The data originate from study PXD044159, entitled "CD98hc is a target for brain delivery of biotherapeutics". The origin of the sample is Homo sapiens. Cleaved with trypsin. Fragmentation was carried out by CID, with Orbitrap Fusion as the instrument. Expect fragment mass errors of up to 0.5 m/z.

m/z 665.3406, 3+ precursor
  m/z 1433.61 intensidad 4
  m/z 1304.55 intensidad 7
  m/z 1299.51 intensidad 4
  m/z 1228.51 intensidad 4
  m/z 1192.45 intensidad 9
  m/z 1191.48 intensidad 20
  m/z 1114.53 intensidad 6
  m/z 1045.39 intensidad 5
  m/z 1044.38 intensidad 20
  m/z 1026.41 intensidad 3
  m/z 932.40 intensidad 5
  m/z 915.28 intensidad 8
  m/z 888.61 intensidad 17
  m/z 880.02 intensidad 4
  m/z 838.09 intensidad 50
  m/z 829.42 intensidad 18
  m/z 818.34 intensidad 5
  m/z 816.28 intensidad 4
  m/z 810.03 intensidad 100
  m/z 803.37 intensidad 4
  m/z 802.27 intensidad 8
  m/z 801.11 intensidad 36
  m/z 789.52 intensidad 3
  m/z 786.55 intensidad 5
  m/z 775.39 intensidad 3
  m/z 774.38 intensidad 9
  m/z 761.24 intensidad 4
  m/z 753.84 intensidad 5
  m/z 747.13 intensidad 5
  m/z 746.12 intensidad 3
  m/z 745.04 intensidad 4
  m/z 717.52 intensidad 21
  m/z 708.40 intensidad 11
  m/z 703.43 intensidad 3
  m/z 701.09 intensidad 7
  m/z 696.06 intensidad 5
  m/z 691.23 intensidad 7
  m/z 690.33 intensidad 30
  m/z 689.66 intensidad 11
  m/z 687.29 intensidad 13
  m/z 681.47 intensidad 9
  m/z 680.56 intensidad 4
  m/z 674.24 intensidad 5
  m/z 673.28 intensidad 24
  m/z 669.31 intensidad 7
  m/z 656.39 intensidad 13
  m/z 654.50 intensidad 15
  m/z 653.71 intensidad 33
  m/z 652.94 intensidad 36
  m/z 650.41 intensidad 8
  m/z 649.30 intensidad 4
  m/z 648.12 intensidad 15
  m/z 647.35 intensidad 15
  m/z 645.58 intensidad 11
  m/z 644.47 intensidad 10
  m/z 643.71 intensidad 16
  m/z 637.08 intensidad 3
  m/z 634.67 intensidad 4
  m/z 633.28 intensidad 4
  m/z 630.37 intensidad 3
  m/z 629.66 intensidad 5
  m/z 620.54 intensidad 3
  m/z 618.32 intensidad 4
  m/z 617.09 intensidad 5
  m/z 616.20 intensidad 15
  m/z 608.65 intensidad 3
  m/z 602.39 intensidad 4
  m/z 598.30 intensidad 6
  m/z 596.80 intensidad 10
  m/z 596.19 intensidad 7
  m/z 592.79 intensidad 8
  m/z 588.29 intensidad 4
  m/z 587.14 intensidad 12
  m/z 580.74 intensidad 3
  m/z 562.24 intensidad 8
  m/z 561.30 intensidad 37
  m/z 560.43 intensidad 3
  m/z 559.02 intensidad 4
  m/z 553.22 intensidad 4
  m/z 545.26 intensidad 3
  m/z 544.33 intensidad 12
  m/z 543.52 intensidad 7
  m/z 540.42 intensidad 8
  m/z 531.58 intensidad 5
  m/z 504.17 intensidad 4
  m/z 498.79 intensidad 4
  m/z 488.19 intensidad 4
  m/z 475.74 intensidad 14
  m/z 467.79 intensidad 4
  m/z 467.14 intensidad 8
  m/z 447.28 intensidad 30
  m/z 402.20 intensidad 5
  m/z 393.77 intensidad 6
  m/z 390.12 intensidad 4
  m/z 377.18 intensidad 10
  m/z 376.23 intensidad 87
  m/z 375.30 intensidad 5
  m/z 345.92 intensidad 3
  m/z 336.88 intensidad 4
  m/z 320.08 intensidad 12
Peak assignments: 320.08 [b3+], 376.23 [y1+], 377.18 [y1+ M+1], 447.28 [y2+], 475.74 [y6++], 488.19 [b5+], 540.42 [y7++], 544.33 [y3-NH3+], 545.26 [y3-NH3+ M+1], 561.30 [y3+], 562.24 [y3+ M+1], 596.19 [b11++], 596.80 [y8++], 598.30 [b6-H2O+], 616.20 [b6+], 617.09 [b6+ M+1], 643.71 [b12-H2O++], 652.94 [b12++], 669.31 [b7-H2O+], 673.28 [y4-NH3+], 674.24 [y4-NH3+ M+1], 687.29 [b7+], 689.66 [y10++], 690.33 [y4+], 691.23 [y4+ M+1], 708.40 [b13-H2O++], 717.52 [b13++], 753.84 [y11++], 774.38 [b14++], 789.52 [y12++], 801.11 [b15-H2O++], 810.03 [b15++], 829.42 [y13-NH3++ or y13-H2O++], 838.09 [y13++], 888.61 [y14++], 915.28 [b9+], 1026.41 [b10-H2O+], 1044.38 [b10+], 1045.39 [b10+ M+1], 1191.48 [b11+], 1192.45 [b11+ M+1], 1304.55 [b12+], 1433.61 [b13+]
Possible peptides: {"SMTPAQADLEFLENAK(tmt)": 0.99}
PTMs: a TMT 6/10/11-plex tag on K16; Error: -1.5 ppm; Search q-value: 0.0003; Species: Homo sapiens; Neutral mass: 1993.000 Da